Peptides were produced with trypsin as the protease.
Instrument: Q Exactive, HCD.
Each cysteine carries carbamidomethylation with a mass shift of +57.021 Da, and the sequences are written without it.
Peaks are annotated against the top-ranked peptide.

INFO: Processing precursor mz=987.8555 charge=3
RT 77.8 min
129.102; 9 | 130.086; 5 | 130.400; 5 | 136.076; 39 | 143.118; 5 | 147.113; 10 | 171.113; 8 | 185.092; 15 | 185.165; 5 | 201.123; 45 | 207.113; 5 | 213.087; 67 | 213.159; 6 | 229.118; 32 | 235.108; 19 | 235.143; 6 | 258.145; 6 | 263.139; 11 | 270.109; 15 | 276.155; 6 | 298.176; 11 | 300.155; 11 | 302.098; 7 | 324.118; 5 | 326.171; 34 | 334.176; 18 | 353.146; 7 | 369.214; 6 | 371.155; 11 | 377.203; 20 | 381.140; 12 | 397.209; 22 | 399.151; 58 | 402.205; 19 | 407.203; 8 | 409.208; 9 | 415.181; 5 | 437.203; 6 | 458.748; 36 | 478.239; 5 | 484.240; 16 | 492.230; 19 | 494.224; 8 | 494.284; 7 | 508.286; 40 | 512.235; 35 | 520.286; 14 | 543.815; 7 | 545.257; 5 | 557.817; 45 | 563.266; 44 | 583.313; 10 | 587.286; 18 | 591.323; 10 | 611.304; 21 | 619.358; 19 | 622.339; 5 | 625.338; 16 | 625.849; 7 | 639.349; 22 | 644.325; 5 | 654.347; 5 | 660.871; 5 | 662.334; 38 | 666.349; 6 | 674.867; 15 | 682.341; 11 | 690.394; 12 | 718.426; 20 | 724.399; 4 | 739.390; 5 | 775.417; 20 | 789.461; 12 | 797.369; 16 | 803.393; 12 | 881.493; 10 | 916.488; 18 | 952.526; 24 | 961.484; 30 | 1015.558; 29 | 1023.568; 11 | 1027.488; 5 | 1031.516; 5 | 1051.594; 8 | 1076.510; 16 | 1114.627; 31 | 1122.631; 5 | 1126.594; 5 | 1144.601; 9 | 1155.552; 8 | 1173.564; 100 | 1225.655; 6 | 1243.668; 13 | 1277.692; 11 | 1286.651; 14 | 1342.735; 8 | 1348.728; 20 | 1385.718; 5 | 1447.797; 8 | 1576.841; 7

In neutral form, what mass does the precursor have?
Mass (neutral) 2960.545 Da, computed as (m/z − 1.00728) × 3.

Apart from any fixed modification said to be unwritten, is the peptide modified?
No, none.

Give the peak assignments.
[(147.113, "y1"), (276.155, "y2"), (377.203, "y3"), (492.230, "y4"), (563.266, "y5"), (662.334, "y6"), (775.417, "y7"), (961.484, "y9"), (1076.510, "y10"), (1173.564, "y11"), (587.286, "y11++"), (1286.651, "y12"), (1385.718, "y13"), (229.118, "b2"), (326.171, "b3"), (1031.516, "b10"), (1144.601, "b11"), (1243.668, "b12"), (622.339, "b12++"), (1342.735, "b13"), (1576.841, "b15"), (129.102, "y1-H2O"), (130.086, "y1-NH3"), (258.145, "y2-H2O"), (545.257, "y5-H2O"), (644.325, "y6-H2O"), (1155.552, "y11-H2O"), (1126.594, "b11-H2O"), (1225.655, "b12-H2O"), (201.123, "a2"), (298.176, "a3"), (270.109, "internal PDG"), (300.155, "internal DIA"), (302.098, "internal DGE"), (334.176, "internal VYA"), (397.209, "internal PDIA"), (399.151, "internal PDGE"), (407.203, "internal PTAH"), (415.181, "internal DGEI"), (512.235, "internal PDGEI"), (520.286, "internal PTAHL"), (611.304, "internal PDGEIV"), (619.358, "internal PTAHLV"), (136.076, "imm. Y")]

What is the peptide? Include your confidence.
VEPDIAPTAHLVVYAVLPDGEIVADTEK
Estimated confidence: 90%
Not ruled out: VEPDAIPTAHLVVYAVLPDGEIVADTEK [5%]
The order of two neighbouring residues is in doubt.